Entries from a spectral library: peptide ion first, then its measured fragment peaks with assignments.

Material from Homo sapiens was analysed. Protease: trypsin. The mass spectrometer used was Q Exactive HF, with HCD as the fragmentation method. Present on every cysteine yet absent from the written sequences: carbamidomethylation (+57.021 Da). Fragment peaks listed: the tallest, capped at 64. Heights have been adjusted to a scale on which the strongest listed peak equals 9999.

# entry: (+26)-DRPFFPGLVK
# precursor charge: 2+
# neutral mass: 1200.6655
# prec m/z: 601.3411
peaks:
    120.08  1716 immonium F
    127.09  512 int. PG-CO
    129.10  5078 y1-H2O
    130.09  6152 y1-NH3
    136.08  326
    147.11  8046 y1
    147.12  370
    155.08  1413 int. PG
    175.12  255
    185.16  418 int. LV-CO
    199.18  326
    201.12  381
    213.16  608 int. LV
    217.13  871 int. PF-CO
    228.17  505 y2-H2O
    240.17  444
    245.13  514 int. PF
    246.18  3066 y2
    255.11  3408
    268.17  1417 int. PGL
    281.12  817 b2-NH3
    298.15  828 b2
    302.15  258 int. FPG
    335.14  245
    339.24  469
    345.17  283 b5^2+
    359.26  355 y3
    367.23  559 int. PGLV
    378.18  272 b3-NH3
    392.20  519 int. PFF
    497.25  411
    513.34  1355 y5
    514.28  409 a4
    520.30  452
    525.25  892 b4-NH3
    530.82  1451 y9^2+
    542.27  1164 b4
    548.30  533 int. RPFF
    631.36  308
    644.32  268
    659.35  258 int. PFFPGL
    660.40  552 y6
    661.34  2086 a5
    672.31  389 b5-NH3
    689.34  4970 b5
    702.37  1625
    787.46  1904
    800.37  355
    807.47  318 y7
    815.41  558
    815.46  1010
    843.34  292
    843.41  9999 b7
    885.46  363
    886.53  1567
    904.53  573 y8
    914.52  426
    928.50  8900 a8
    928.58  250
    956.50  4782 b8
    984.53  244
    1027.57  4099 a9
    1055.56  774 b9
    1180.09  269
ID confidence: 0.85

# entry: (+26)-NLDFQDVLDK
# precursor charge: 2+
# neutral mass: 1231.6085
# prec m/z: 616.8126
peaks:
    120.08  9999 immonium F
    129.10  5082 y1-H2O
    130.09  2934 y1-NH3
    133.04  1990
    133.06  1352
    136.08  3491
    141.07  887 b1
    141.10  994
    147.11  6591 y1
    158.09  906
    159.09  1638
    166.09  927
    169.10  864
    171.15  1396
    173.06  1202
    175.12  5102
    181.10  947
    183.11  1141
    183.15  1799
    187.14  930
    199.07  1028
    201.12  1187
    209.13  2347
    211.14  1936
    215.10  973
    215.14  1658
    216.10  1109
    226.08  3359
    226.12  1300
    226.15  6918 a2
    227.14  2130
    235.11  2156
    244.09  6572
    254.15  1567 b2
    262.14  5756 y2
    263.10  1440
    275.08  1427
    276.13  1330
    294.18  1134
    309.11  3064
    310.14  862
    326.13  904
    328.19  901 int. DVL
    343.16  2007 int. QDV
    352.15  1391 b3-NH3
    369.18  1692 b3
    375.22  3562 y3
    376.13  831
    391.16  4055 int. DFQ
    474.29  2671 y4
    484.22  2646
    490.23  1001 int. FQDV
    506.19  3859 int. DFQD
    589.32  2602 y5
    631.38  2112
    699.26  904
    700.35  1402 y6-NH3
    744.46  2431
    857.54  1252
    864.44  1654 y7
    890.47  1221
    958.59  1474
    979.47  1577 y8
    1102.54  1041
ID confidence: 0.85